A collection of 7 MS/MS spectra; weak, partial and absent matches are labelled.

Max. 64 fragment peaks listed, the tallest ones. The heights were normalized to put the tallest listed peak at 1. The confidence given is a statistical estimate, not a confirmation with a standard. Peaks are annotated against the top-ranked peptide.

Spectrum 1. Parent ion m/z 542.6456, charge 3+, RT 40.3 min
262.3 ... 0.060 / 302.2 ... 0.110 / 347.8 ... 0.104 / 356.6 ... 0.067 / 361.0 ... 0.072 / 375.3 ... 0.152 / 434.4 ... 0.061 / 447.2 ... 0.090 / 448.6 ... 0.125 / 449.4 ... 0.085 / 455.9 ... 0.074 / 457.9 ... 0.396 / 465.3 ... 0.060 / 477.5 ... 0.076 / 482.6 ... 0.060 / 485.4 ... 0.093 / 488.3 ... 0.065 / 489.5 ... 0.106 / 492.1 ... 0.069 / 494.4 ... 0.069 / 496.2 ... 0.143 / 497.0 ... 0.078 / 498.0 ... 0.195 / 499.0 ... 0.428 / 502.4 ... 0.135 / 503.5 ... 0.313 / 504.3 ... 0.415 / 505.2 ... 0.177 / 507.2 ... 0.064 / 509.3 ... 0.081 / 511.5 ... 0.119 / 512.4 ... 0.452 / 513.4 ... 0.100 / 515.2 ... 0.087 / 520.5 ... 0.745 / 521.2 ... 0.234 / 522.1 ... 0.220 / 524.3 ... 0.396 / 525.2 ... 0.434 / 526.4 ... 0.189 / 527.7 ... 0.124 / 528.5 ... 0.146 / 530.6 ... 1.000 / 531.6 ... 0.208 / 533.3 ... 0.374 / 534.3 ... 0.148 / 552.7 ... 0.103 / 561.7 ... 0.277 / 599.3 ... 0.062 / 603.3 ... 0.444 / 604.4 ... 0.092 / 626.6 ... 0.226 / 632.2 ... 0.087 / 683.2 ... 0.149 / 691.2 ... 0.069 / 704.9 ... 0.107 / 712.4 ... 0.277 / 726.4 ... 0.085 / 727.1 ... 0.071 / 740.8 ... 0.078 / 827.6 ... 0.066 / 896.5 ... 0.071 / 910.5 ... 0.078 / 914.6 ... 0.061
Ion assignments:
- y2, 262.3
- y5(2+), 302.2
- b7-H2O(2+), 347.8
- b9(2+), 455.9
- y8(2+), 457.9
- b10-H2O(2+), 503.5
- y4, 504.3
- y4 iso1, 505.2
- b5-NH3, 507.2
- b10(2+), 512.4
- b5, 524.3
- b11(2+), 561.7
- y5, 603.3
- y5 iso1, 604.4
- b13(2+), 683.2
- b7, 712.4
- b14(2+), 726.4
- y8-H2O, 896.5
- b9, 910.5
- y8, 914.6
Putative peptide: KAPQVSTPTLVE(me)VSR
Confidence: about even, 50%
Close rivals: KAPQVSTPTLVEVSR(me) (less likely, 10%)
Positional isomers that this scan does not fully resolve.

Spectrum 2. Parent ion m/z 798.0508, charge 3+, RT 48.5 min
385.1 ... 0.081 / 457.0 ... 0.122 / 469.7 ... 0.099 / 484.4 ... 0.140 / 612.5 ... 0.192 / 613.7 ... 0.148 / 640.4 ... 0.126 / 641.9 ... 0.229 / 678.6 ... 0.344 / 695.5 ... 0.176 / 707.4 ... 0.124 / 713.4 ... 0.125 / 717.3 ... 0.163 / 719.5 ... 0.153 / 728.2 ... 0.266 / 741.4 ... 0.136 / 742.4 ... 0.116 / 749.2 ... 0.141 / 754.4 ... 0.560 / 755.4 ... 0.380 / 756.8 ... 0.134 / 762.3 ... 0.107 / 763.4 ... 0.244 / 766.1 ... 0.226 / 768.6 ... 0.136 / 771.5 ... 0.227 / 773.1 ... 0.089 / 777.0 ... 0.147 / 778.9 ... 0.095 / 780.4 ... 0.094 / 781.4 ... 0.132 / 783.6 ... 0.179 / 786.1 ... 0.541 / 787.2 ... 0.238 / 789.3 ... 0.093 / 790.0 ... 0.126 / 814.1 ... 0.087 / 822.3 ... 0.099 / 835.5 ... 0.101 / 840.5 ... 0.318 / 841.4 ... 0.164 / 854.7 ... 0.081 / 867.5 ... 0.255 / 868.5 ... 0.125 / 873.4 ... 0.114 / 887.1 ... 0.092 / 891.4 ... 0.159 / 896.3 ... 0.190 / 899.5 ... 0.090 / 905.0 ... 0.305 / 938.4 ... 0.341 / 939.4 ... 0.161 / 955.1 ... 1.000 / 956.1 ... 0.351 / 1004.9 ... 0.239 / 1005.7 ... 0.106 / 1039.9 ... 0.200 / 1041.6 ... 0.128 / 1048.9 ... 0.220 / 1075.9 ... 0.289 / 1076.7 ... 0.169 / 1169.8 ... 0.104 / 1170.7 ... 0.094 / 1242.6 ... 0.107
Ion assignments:
- b4, 385.1
- b5, 484.4
- y11(2+), 612.5
- y5, 640.4
- b13(2+), 678.6
- b7-H2O, 695.5
- b7, 713.4
- b14(2+), 728.2
- y6, 754.4
- b15(2+), 763.4
- y15(2+), 840.5
- y7, 867.5
- y7 iso1, 868.5
- y8, 938.4
- y8 iso1, 939.4
- y17(2+), 955.1
- y18(2+), 1004.9
- b10, 1041.6
- y20(2+), 1075.9
- b11, 1169.8
- b11 iso1, 1170.7
Putative peptide: LEAAVTQAEQQGEVALNDARC(triox)K
Confidence: highly likely, 85%
Error: -1.3 ppm
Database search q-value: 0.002

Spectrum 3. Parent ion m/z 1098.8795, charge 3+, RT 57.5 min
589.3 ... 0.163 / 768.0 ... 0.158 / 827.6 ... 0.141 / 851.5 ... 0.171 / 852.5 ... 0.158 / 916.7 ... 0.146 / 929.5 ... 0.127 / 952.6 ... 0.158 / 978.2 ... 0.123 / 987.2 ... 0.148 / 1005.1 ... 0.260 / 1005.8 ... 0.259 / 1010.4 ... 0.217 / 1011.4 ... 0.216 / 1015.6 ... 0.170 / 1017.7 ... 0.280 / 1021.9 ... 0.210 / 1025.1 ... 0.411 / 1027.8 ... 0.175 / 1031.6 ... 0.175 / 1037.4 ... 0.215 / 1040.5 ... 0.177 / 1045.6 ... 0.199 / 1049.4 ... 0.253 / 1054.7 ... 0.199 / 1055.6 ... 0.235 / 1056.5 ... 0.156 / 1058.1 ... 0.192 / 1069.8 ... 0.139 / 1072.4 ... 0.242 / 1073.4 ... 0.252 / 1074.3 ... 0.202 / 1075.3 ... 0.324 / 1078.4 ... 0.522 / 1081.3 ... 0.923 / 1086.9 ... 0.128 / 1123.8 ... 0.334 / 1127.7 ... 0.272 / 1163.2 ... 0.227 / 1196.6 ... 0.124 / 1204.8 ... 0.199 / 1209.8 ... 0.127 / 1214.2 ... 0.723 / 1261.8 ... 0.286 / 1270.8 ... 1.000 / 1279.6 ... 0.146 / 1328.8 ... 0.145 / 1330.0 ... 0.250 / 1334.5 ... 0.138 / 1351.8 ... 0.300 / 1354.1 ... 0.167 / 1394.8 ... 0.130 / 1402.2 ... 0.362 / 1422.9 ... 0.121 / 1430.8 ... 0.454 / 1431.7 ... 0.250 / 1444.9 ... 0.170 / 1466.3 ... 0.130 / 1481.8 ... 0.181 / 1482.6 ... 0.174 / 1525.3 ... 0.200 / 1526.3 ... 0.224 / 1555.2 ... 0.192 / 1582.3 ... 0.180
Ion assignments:
- y5, 589.3
- b8-H2O, 851.5
- y19(2+), 1027.8
- y20(2+), 1078.4
- y21(2+), 1127.7
- y22(2+), 1163.2
- y25(2+), 1351.8
- b26(2+), 1354.1
- y26(2+), 1402.2
- y27(2+), 1430.8
- b29(2+), 1525.3
- y29(2+), 1555.2
Putative peptide: GEFTGTYITAVTATSNEIKESPLHGTQNTIN
Confidence: more likely than not, 75%

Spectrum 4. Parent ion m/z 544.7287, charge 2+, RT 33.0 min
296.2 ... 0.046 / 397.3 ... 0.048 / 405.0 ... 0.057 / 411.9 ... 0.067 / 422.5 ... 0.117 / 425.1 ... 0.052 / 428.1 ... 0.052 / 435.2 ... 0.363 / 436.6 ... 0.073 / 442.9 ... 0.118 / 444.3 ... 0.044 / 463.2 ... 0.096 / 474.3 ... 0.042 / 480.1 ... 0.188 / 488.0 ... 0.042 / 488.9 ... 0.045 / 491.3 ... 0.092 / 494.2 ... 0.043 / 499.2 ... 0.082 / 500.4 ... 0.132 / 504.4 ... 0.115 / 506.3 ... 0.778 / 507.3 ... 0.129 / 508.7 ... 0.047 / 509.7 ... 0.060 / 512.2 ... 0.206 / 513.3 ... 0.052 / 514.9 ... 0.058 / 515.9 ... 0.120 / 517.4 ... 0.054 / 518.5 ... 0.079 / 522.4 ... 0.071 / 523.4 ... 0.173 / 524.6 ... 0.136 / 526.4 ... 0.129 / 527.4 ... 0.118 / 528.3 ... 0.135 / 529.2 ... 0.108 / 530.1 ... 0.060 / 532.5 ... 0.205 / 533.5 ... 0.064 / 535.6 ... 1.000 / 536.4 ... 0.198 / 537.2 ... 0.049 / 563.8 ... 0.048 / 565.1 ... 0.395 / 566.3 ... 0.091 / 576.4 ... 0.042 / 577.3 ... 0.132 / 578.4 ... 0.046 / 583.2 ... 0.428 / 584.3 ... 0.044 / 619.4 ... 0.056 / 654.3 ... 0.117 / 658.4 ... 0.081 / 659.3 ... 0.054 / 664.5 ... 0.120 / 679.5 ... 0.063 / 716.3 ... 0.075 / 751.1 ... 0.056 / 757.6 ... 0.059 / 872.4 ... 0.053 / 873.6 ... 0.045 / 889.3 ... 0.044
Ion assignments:
- b3, 425.1
- y3, 435.2
- b4-H2O, 494.2
- y4, 506.3
- y4 iso1, 507.3
- b4, 512.2
- b4 iso1, 513.3
- precursor-H2O(2+), 535.6
- b5-H2O, 565.1
- b5-H2O iso1, 566.3
- y5, 577.3
- y5 iso1, 578.4
- b5, 583.2
- b5 iso1, 584.3
- b6, 654.3
Putative peptide: C(triox)C(cam)ISAAPYR
Confidence: highly likely, 85%
Error: +0.2 ppm
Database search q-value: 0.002

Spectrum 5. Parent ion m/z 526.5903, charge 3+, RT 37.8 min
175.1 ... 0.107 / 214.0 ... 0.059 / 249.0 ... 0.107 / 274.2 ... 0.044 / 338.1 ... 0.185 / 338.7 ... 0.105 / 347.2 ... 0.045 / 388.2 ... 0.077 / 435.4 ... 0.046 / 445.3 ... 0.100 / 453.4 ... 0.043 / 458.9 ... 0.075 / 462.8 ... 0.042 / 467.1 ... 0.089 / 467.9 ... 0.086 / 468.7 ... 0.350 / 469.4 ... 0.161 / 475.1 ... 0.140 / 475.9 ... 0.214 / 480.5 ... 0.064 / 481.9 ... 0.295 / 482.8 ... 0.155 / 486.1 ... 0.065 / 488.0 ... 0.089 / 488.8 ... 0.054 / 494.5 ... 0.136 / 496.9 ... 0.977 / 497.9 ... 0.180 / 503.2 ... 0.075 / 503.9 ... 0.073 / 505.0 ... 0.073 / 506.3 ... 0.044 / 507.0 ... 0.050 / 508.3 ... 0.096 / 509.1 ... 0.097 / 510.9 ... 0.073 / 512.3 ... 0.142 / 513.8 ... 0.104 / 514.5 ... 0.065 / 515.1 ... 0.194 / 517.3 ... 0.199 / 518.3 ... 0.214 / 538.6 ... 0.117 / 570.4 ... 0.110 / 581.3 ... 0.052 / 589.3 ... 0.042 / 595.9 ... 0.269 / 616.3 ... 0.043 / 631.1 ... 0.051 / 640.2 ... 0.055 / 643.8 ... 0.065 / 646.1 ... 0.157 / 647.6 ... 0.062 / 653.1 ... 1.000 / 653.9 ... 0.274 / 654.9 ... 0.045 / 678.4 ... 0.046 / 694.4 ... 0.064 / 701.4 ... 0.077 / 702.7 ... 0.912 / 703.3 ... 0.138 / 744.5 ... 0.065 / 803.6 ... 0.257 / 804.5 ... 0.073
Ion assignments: no assignments
Putative peptide: not identified

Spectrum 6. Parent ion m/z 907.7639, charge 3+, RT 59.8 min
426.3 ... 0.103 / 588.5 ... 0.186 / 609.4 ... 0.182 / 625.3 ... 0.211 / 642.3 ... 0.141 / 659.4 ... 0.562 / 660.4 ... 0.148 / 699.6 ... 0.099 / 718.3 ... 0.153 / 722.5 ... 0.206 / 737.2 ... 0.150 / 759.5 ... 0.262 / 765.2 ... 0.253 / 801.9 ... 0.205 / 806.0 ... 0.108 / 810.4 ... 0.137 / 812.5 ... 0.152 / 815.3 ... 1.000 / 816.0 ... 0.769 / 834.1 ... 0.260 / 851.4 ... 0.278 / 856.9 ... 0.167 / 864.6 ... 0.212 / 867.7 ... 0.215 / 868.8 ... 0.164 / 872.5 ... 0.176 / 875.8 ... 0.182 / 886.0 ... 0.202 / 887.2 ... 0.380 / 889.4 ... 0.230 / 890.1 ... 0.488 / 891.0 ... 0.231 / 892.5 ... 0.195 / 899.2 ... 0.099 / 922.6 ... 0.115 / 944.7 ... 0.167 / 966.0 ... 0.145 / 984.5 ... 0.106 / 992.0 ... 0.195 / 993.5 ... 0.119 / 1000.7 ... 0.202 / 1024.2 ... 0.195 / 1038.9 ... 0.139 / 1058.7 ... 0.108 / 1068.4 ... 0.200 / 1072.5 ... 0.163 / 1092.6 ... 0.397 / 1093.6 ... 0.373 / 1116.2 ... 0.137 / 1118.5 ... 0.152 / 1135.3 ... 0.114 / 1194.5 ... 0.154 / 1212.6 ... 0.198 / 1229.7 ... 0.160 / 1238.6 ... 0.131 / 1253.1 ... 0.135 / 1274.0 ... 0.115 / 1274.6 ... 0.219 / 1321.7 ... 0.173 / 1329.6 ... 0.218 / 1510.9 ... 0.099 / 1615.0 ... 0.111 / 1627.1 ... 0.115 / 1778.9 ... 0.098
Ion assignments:
- b7(2+), 426.3
- b5, 609.4
- y6-NH3, 642.3
- y6, 659.4
- y6 iso1, 660.4
- b6, 722.5
- y14(2+), 765.2
- y15(2+), 815.3
- b7, 851.4
- y8, 887.2
- b16(2+), 889.4
- b8, 922.6
- y9, 944.7
- b9, 993.5
- y19(2+), 1000.7
- b20-H2O(2+), 1058.7
- y10, 1072.5
- b10, 1092.6
- b23-H2O(2+), 1229.7
- b23(2+), 1238.6
- b24(2+), 1274.0
- b12, 1321.7
- y12, 1329.6
Putative peptide: C(triox)QNSKLEAAVTQAEQQGEVALNDAR
Confidence: more likely than not, 80%

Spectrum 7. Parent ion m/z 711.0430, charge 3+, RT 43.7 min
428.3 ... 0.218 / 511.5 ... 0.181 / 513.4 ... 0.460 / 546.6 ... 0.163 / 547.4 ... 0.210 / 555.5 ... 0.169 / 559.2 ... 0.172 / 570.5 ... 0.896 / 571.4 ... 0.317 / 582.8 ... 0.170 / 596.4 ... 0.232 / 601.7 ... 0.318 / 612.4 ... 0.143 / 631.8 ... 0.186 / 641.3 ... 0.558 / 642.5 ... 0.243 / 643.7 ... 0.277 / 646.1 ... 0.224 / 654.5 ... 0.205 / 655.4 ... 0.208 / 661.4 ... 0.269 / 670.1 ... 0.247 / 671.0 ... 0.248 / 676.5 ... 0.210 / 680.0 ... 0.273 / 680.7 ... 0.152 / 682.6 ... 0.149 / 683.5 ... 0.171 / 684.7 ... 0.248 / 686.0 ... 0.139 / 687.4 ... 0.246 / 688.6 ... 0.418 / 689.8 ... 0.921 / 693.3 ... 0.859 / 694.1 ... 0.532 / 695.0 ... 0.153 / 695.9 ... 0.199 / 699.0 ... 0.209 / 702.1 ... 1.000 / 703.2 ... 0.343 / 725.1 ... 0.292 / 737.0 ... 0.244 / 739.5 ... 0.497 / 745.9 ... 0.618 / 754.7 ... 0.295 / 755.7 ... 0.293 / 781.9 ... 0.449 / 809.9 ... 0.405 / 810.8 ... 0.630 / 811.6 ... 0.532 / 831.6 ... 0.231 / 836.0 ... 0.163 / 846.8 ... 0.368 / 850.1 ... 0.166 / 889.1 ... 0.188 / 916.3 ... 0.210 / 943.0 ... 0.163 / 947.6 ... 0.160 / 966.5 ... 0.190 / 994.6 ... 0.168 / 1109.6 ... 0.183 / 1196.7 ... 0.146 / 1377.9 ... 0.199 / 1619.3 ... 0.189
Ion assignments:
- b6 or y11(2+), 511.5
- y5, 513.4
- y6, 570.5
- y6 iso1, 571.4
- y13(2+), 596.4
- y7, 641.3
- y7 iso1, 642.5
- b8, 655.4
- b16-H2O(2+) or y15-H2O(2+), 680.7
- y15(2+) or b16(2+), 689.8
- b17-H2O(2+), 737.0
- b17(2+), 745.9
- b19(2+), 809.9
- y19(2+), 846.8
- y15 or b16, 1377.9
Putative peptide: GLP(ox)GVAGSVGEP(ox)GPLGIAGPP(ox)GAR
Confidence: more likely than not, 65%

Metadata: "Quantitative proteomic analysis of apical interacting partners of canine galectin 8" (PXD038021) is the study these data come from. The origin of the sample is Canis lupus familiaris. The sample: treatment: GST-galectin 8 pull-down; extract: apical biotinylation and two-step affinity purification. The protease used was trypsin. The measurements used LTQ Orbitrap Elite as the mass spectrometer and CID for fragmentation. Fragments were measured at unit resolution, so match them within 0.5 m/z.